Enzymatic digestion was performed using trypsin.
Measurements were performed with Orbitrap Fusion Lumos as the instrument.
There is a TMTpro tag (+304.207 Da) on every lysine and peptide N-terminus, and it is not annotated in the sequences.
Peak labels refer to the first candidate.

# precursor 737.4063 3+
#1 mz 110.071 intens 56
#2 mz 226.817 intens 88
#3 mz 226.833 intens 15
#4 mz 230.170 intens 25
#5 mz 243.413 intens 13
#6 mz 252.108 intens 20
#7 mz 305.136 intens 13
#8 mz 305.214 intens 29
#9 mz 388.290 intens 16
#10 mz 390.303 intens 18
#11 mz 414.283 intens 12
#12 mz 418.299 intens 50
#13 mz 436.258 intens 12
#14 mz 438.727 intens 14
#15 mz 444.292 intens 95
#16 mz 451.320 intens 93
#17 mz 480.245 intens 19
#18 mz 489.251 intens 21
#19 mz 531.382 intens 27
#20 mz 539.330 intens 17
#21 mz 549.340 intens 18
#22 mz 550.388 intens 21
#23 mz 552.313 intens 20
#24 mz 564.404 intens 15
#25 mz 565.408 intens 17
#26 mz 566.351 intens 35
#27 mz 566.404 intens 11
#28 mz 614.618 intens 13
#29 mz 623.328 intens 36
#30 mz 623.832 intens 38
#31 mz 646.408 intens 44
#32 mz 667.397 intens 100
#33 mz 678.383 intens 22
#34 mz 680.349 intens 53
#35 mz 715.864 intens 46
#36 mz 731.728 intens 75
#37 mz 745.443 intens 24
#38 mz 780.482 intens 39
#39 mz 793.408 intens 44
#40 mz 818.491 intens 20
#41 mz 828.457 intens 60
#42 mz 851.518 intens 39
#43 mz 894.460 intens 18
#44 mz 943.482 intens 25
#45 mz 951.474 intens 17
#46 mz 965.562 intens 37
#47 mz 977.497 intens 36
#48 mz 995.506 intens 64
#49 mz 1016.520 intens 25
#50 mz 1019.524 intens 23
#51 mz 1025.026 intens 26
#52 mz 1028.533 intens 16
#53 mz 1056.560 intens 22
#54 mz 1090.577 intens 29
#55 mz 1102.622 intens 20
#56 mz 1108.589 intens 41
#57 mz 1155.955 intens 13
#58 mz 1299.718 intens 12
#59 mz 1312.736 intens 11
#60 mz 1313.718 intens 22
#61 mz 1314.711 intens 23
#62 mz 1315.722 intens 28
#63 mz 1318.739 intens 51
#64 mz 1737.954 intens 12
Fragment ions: 451.320 -> y1 +K | 566.351 -> y2 +D | 667.397 -> y3 +T | 780.482 -> y4 +I | 851.518 -> y5 +A | 965.562 -> y6 +N | 1102.622 -> y7 +H | 436.258 -> b1 +M | 549.340 -> b2 +L | 678.383 -> b3 +E | 793.408 -> b4 +D | 894.460 -> b5 +T | 995.506 -> b6 +T | 1108.589 -> b7 +I | 623.328 -> b8^2 +H | 680.349 -> b9^2 +N | 715.864 -> b10^2 +A | 1299.718 -> y9-17 | 977.497 -> b6-18 | 1090.577 -> b7-18 | 731.728 -> parent-17^3 | 252.108 -> internal HN | 110.071 -> immonium H | 305.214 -> whole tag | 623.832 -> b8^2 iso1
Top hit: MLEDTTIHNAITDK 99%
Modifications: only the fixed ones; Molecular formula: C83[13C]14H162N20[15N]4O31S; Monoisotopic mass: 2209.1910 Da; Precursor neutral mass: 2209.197 Da